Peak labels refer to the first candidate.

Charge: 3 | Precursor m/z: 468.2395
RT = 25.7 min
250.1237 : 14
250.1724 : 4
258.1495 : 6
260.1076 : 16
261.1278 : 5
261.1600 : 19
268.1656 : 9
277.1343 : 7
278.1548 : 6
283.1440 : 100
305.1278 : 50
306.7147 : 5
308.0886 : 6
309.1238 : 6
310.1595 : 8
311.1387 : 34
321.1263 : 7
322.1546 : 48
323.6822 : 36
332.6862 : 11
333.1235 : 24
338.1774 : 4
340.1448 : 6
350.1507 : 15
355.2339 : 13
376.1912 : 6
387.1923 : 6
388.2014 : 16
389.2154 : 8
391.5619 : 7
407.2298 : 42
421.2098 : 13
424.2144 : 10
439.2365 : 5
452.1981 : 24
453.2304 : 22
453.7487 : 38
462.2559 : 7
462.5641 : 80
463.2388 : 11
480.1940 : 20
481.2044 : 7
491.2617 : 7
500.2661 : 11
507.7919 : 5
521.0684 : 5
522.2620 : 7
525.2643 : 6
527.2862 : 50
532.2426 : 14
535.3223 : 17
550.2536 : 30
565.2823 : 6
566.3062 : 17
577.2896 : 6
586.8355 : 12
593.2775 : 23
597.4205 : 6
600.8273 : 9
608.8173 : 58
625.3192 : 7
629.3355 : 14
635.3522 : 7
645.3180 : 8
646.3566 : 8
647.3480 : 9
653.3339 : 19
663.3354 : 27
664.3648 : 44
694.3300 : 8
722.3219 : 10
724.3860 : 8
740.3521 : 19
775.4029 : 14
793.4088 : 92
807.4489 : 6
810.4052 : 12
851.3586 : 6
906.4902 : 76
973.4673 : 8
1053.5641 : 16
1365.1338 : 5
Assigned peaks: int. FL at 261.1600; y4²⁺ at 268.1656; int. YF-CO at 283.1440; int. YF at 311.1387; a2 at 322.1546; y5-H2O²⁺ at 323.6822; y5²⁺ at 332.6862; b2 at 350.1507; y6-H2O²⁺ at 388.2014; y3-H2O at 389.2154; y3 at 407.2298; int. EKY at 421.2098; y7²⁺ at 453.7487; prec-NH3³⁺ at 462.5641; y8²⁺ at 527.2862; y4 at 535.3223; int. EEKY at 550.2536; y9²⁺ at 608.8173; y5-H2O at 646.3566; y5-NH3 at 647.3480; y5 at 664.3648; y6-H2O at 775.4029; y6 at 793.4088; y7 at 906.4902; y8 at 1053.5641
Proposed peptides:
1) WYFLEEKYPK	very strong
Mods: none; Elemental formula: C71H95N13O17; Matched intensity: 59%; Bond coverage: 7 of 9; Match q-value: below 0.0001; Neutral mass: 1401.697 Da

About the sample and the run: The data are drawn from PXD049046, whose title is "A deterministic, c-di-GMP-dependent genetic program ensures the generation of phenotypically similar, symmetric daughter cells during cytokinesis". Organism of origin: Myxococcus xanthus. Enzyme: trypsin. Data were collected with HCD fragmentation on Orbitrap Exploris 480.